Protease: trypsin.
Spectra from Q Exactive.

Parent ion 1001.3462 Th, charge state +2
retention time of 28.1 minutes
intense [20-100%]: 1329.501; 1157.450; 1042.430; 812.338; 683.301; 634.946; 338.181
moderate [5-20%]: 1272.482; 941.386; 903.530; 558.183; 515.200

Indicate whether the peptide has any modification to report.
Yes, it has phosphorylation on S4.

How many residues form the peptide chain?
The peptide is 16 residues long.

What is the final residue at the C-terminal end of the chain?
Arginine, i.e. R.

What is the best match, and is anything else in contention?
FNDS(ph)EGDDTEETEDYR
Match confidence: 0.99
Runners-up: none close

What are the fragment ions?
1329.501 -> y11; 338.181 -> y2; 1157.450 -> y9; 812.338 -> y6; 1042.430 -> y8; 683.301 -> y5; 941.386 -> y7; 1272.482 -> y10